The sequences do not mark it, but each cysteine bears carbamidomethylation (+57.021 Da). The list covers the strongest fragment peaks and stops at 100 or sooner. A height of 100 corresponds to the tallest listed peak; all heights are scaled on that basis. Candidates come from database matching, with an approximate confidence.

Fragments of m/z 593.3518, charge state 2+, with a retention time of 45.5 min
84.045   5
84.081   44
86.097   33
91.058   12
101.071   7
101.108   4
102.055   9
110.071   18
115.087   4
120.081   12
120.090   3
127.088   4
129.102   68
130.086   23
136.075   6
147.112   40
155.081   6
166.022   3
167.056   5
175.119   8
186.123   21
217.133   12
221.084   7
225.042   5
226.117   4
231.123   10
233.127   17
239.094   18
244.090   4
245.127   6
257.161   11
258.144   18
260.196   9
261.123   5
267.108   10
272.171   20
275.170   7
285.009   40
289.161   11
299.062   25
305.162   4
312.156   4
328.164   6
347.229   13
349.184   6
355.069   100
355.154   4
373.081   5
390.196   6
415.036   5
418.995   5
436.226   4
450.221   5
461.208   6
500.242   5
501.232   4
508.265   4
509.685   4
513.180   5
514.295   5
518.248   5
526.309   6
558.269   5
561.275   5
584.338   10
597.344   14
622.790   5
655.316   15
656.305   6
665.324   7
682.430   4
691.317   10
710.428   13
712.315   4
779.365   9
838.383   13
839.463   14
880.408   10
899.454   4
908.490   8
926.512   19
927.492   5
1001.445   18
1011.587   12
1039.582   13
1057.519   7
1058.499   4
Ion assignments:
  147.112 y1+ +K
  260.196 y2+ +L
  347.229 y3+ +S
  526.309 b4+
  597.344 b5+ +A
  710.428 b6+ +I
  839.463 b7+ +E
  926.512 b8+ +S
  1039.582 b9+ +L
  129.102 y1-H2O+
  130.086 y1-NH3+
  1011.587 y9-H2O+
  908.490 b8-H2O+
  682.430 a6+
  584.338 precursor-H2O++
  84.045 E-H2O immonium
  84.081 K-NH3 immonium
  86.097 L/I immonium
  101.071 Q immonium
  101.108 K immonium
  102.055 E immonium
ID: RQQIAIESLK
Estimated confidence: 0.99
Formula: C51H92N16O16
Error: +1.1 ppm
Share of listed intensity explained: 36%
Bonds covered: 6 of 9
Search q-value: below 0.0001
Observed mass: 1184.689 Da
Order not shown by the fragments: R1-I4

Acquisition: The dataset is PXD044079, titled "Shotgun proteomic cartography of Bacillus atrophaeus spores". The sample under study is from Bacillus atrophaeus ATCC 9372. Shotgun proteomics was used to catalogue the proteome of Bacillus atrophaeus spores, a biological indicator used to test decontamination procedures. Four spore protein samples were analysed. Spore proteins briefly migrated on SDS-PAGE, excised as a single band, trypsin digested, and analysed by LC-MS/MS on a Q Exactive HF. Recorded for this sample: strain: ATCC 9372; material: spores; extract: SDS-PAGE single band, trypsin digest. The protein sample was treated with trypsin for digestion. Instrument used: Q Exactive HF.